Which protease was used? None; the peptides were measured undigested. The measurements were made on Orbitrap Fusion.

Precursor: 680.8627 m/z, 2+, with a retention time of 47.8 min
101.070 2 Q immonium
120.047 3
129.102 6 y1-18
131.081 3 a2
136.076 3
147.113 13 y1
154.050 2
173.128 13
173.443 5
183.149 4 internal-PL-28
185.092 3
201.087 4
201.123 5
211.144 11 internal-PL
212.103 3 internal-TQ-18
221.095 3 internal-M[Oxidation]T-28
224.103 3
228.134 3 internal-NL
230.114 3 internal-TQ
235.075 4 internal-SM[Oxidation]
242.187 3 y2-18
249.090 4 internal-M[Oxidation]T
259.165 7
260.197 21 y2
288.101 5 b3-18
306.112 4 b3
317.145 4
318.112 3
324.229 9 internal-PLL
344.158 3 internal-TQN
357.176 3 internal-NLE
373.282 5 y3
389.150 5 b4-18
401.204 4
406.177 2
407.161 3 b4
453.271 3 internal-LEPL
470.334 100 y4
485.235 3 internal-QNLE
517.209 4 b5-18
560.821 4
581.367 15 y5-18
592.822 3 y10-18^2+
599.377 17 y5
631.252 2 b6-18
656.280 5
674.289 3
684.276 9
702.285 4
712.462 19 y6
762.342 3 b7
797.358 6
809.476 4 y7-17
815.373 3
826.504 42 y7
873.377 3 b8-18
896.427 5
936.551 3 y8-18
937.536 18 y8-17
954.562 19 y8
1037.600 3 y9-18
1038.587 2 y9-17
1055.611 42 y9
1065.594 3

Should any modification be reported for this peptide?
Yes. Modification list: oxidation on M3.

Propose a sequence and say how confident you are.
- ASM[Oxidation]TQNLEPLLK, 99%

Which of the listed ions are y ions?
y1, y2, y3, y4, y5, y6, y7, y8 and y9.

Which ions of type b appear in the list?
b3, b4 and b7.